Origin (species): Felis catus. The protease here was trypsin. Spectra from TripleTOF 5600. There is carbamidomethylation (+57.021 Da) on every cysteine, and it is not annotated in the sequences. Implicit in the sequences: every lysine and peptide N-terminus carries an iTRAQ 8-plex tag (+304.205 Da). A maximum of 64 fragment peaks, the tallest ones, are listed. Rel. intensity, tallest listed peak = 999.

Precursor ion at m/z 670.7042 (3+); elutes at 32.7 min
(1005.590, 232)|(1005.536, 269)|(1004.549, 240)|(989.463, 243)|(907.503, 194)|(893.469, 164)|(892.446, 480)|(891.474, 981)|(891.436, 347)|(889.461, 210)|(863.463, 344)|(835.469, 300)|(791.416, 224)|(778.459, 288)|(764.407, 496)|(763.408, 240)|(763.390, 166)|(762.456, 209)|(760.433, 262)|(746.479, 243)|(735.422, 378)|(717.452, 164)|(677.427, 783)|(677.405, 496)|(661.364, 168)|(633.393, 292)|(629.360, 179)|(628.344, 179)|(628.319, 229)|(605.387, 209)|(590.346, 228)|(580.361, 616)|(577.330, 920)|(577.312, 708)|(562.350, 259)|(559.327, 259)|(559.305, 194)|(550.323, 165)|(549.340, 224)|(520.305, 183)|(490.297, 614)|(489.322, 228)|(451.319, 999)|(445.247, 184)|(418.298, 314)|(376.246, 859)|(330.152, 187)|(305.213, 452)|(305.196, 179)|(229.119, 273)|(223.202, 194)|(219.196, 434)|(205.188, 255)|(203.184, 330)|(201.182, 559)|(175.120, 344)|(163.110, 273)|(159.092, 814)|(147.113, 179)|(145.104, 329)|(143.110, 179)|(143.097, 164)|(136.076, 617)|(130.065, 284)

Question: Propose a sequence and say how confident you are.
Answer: ANSWQLVETPEK
Estimated probability: 0.99
Could also be: none in contention

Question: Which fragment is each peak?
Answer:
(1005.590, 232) [unassigned]|(1005.536, 269) [unassigned]|(1004.549, 240) [b(6)]|(989.463, 243) [unassigned]|(907.503, 194) [y(5)]|(893.469, 164) [unassigned]|(892.446, 480) [unassigned]|(891.474, 981) [b(5)]|(891.436, 347) [unassigned]|(889.461, 210) [unassigned]|(863.463, 344) [a(5)]|(835.469, 300) [unassigned]|(791.416, 224) [unassigned]|(778.459, 288) [y(4)]|(764.407, 496) [unassigned]|(763.408, 240) [b(4)]|(763.390, 166) [unassigned]|(762.456, 209) [unassigned]|(760.433, 262) [unassigned]|(746.479, 243) [unassigned]|(735.422, 378) [unassigned]|(717.452, 164) [unassigned]|(677.427, 783) [unassigned]|(677.405, 496) [y(3)]|(661.364, 168) [unassigned]|(633.393, 292) [unassigned]|(629.360, 179) [unassigned]|(628.344, 179) [unassigned]|(628.319, 229) [unassigned]|(605.387, 209) [unassigned]|(590.346, 228) [unassigned]|(580.361, 616) [y(2)]|(577.330, 920) [b(3)]|(577.312, 708) [unassigned]|(562.350, 259) [y(2)-H2O]|(559.327, 259) [unassigned]|(559.305, 194) [b(3)-H2O]|(550.323, 165) [unassigned]|(549.340, 224) [a(3)]|(520.305, 183) [unassigned]|(490.297, 614) [b(2)]|(489.322, 228) [unassigned]|(451.319, 999) [y(1)]|(445.247, 184) [y(5)-H2O++]|(418.298, 314) [unassigned]|(376.246, 859) [b(1)]|(330.152, 187) [unassigned]|(305.213, 452) [intact tag]|(305.196, 179) [unassigned]|(229.119, 273) [unassigned]|(223.202, 194) [unassigned]|(219.196, 434) [unassigned]|(205.188, 255) [unassigned]|(203.184, 330) [unassigned]|(201.182, 559) [unassigned]|(175.120, 344) [unassigned]|(163.110, 273) [unassigned]|(159.092, 814) [imm W]|(147.113, 179) [unassigned]|(145.104, 329) [unassigned]|(143.110, 179) [unassigned]|(143.097, 164) [unassigned]|(136.076, 617) [unassigned]|(130.065, 284) [unassigned]

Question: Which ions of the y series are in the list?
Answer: y1, y2, y3, y4 and y5.

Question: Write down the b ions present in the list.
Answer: b1, b2, b3, b4, b5 and b6.

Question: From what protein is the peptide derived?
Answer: DLG associated protein 4 (DLGAP4, A0ABI8AEY5), residues 953 to 964.

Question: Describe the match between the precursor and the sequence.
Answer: The calculated m/z equals 670.7087; accordingly, the error equals -6.7 ppm.